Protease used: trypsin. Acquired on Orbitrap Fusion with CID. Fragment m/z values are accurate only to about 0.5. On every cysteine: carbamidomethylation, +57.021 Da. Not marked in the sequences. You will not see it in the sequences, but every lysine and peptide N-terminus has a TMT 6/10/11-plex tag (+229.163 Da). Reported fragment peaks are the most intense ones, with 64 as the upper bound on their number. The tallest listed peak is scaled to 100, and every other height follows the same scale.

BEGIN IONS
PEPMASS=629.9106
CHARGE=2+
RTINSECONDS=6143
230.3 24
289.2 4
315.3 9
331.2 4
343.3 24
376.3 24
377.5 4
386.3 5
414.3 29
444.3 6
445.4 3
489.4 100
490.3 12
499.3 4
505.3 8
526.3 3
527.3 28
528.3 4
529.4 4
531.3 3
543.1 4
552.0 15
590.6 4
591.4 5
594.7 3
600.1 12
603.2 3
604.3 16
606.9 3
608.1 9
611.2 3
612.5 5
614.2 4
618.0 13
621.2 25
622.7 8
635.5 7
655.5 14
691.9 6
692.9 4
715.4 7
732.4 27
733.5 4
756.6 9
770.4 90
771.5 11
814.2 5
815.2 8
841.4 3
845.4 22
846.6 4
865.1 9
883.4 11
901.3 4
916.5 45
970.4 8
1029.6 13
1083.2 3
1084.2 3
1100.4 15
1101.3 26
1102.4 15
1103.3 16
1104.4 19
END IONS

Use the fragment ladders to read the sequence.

Precursor record: m/z 629.9106 | charge 2+ | neutral mass 1257.807 Da.

y series (read from the C-terminus; start 19.018, water plus a proton):
y1 376.3: +357.3 = K(+229.16)
y2 489.4: +113.1 = L/I
y3 604.3: +114.9 = D
y4 732.4: +128.1 = Q
y5 845.4: +113.0 = L/I
y6 916.5: +71.1 = A
Difference between MH+ and the last y ion: 342.3 = L/I with the terminal +229.16

For the b series, read from the N-terminus and start from a proton (1.007):
b1 343.3: +342.3 = L/I with the terminal +229.16
b2 414.3: +71.0 = A
b3 527.3: +113.0 = L/I
b4 655.5: +128.2 = Q
b5 770.4: +114.9 = D
b6 883.4: +113.0 = L/I
Whole peptide (MH+, less water) minus the last b ion: 357.4 = K(+229.16)

The peptide matched here is LAIQDLK; its mass is calculated as 1257.806 Da. These steps cannot tell L from I.

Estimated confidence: 0.99
Interpreted peaks:
315.3 a(1)+
343.3 b(1)+
376.3 y(1)+
377.5 y(1)+ isotope
386.3 a(2)+
414.3 b(2)+
489.4 y(2)+
490.3 y(2)+ isotope
499.3 a(3)+
527.3 b(3)+
528.3 b(3)+ isotope
604.3 y(3)+
621.2 precursor-H2O++
655.5 b(4)+
715.4 y(4)-NH3+
732.4 y(4)+
733.5 y(4)+ isotope
770.4 b(5)+
771.5 b(5)+ isotope
845.4 y(5)+
846.6 y(5)+ isotope
883.4 b(6)+
916.5 y(6)+